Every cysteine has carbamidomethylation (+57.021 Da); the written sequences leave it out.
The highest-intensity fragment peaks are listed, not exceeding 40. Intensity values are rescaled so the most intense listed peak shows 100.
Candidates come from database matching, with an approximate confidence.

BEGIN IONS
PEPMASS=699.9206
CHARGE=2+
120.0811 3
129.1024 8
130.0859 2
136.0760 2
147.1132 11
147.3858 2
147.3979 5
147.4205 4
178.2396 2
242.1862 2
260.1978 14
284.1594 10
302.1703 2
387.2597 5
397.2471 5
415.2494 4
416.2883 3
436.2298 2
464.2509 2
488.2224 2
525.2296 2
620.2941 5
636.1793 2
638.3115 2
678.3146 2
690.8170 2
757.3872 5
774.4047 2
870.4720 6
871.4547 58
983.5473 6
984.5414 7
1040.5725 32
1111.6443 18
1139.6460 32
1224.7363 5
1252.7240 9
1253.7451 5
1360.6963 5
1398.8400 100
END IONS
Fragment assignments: 129.1024 [y1-H2O+] | 130.0859 [y1-NH3+] | 147.1132 [y1+] | 242.1862 [y2-H2O+] | 260.1978 [y2+] | 416.2883 [y4+] | 757.3872 [b6+] | 870.4720 [b7+] | 983.5473 [b8+] | 1040.5725 [b9+] | 1111.6443 [a10+] | 1139.6460 [b10+] | 1224.7363 [a11+] | 1252.7240 [b11+] | 1398.8400 [parent+]
Ranking:
1. LTQREEILGVLK, probability 99%
Mods: none; Calculated monoisotopic mass: 1397.8242 Da

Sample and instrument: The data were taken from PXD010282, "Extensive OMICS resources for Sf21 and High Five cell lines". The study's record names Spodoptera frugiperda and Trichoplusia ni. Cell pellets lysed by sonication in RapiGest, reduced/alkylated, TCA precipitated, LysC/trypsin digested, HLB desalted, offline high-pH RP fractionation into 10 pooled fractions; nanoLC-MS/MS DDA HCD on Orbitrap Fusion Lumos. Sample details: strain: High Five; material: cells; extract: tryptic peptides, high pH reversed-phase prefractionated; method: MaxQuant Andromeda peak list, HCD FTMS. Proteins were digested with trypsin. Charge deconvolution was applied to those fragments whose charge was readable.